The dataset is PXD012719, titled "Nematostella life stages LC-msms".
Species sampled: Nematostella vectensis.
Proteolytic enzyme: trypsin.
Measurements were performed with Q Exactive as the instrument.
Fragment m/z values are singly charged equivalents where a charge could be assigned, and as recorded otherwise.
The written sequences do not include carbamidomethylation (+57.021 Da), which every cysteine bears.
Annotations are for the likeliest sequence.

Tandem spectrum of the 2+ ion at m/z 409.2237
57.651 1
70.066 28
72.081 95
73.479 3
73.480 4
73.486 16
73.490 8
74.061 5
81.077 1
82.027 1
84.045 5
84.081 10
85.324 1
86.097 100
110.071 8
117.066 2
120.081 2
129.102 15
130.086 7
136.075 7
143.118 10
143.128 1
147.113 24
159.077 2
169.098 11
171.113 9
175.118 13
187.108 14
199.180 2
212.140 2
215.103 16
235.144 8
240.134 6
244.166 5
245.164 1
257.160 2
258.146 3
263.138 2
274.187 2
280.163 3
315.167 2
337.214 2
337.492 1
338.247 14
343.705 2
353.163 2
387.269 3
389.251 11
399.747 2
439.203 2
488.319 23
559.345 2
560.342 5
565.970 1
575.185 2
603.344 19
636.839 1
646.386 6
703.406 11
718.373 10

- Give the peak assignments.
  - 175.118: y1
- 274.187: y2
- 387.269: y3
- 488.319: y4
- 603.344: y5
- 718.373: y6
- 215.103: b2
- 257.160: y2-NH3
- 187.108: a2
- 72.081: imm V
- 74.061: imm T
- 86.097: imm L/I

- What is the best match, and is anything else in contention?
  * VDDTIVR, 0.99

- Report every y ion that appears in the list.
  y1, y2, y3, y4, y5 and y6.

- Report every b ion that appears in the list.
  b2.